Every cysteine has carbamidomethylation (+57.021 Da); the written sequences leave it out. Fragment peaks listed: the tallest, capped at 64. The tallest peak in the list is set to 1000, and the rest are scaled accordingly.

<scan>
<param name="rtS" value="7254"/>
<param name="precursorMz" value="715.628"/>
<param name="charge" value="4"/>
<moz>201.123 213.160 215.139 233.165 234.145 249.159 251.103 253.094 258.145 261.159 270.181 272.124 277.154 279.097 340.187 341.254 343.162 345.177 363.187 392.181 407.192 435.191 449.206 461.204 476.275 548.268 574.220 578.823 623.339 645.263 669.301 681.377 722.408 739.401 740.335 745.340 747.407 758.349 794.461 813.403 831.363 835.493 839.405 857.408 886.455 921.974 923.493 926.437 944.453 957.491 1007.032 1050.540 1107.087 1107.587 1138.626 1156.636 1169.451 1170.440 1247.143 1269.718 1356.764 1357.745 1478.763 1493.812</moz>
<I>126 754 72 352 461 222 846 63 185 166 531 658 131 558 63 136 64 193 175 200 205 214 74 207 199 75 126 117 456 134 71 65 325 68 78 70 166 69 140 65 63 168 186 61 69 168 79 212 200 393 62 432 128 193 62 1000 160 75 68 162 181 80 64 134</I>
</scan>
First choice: LVGVDYLSVAAYDHSIPSHLVFLESK
Match confidence: 99%
Molecular formula: C133H203N31O39 | Calculated mass: 2858.4854 Da | Matched intensity: 76% | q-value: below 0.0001 | Precursor neutral mass: 2858.483 Da | Residues whose order the peaks leave open: L1-V2, V4-Y6, Y12-D13, P17-H19, S25-K26
Annotated peaks: 1156.636 y10; 251.103 DY-CO internal; 213.160 b2; 272.124 GVD internal; 279.097 DY internal; 270.181 b3; 234.145 y2; 623.339 y5; 1050.540 y19++; 957.491 y17++; 233.165 FL-CO internal; 722.408 y6; 249.159 YL-CO internal; 392.181 DYL internal; 476.275 y4; 1107.587 y20++ iso1; 345.177 y3-H2O; 258.145 SVA internal; 1356.764 y12; 363.187 y3; 835.493 y7; 921.974 y16++; 747.407 y13++; 261.159 FL internal; 1269.718 y11; 1493.812 y13; 277.154 YL internal; 1107.087 y20++; 201.123 LS internal; 578.823 y10++; 886.455 y15++; 681.377 PSHLVF internal; 253.094 DH internal; 1138.626 y10-H2O; 1007.032 y18++

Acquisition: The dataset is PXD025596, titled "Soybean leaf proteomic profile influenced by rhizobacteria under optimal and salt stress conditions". The sample under study is from Glycine max. The sample: material: leaf; setting: growth chamber, vermiculite; time: 28 days after planting. The digesting enzyme was trypsin. Mass spectrometer used: Q Exactive HF.